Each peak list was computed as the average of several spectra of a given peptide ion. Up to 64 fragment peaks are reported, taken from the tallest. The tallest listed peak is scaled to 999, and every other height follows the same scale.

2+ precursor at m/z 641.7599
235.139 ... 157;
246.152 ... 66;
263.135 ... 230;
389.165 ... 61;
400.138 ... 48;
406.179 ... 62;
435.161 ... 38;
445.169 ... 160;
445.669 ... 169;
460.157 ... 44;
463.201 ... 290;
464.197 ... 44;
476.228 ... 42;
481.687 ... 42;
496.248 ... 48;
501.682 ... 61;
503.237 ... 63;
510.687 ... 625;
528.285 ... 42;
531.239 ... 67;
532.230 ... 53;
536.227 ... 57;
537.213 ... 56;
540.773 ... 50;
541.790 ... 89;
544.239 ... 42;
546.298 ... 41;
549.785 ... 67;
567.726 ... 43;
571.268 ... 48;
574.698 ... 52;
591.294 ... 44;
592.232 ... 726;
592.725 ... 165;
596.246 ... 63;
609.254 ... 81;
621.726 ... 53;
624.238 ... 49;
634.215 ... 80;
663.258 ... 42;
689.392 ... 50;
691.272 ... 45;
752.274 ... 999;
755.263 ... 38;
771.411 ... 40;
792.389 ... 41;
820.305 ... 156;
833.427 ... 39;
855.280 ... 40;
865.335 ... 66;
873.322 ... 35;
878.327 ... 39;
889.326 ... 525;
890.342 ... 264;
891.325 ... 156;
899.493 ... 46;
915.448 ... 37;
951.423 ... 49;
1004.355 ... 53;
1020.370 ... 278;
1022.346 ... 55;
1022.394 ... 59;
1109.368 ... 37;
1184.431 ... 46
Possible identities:
1) VYMHC(+57.02)EGC(+57.02)AR - 0.99
Modifications: carbamidomethylation on C5 and carbamidomethylation on C8; Calculated monoisotopic mass: 1281.5053 Da; Intensity explained: 67%
Assigned peaks: y2 at 246.152; y3 at 406.179; y4 at 463.201; y5 at 592.232; y6 at 752.274; y7 at 889.326; y7(2+) at 445.169; y8 at 1020.370; y8(2+) at 510.687; b2 at 263.135; b4 at 531.239; b5 at 691.272; b6 at 820.305; y8-H2O(2+) at 501.682; a2 at 235.139; a4 at 503.237; a5 at 663.258; y7(2+) iso1 at 445.669; y4 iso1 at 464.197; y7 iso1 at 890.342

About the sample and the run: The sample was obtained from Zea mays. Fragmentation | CID.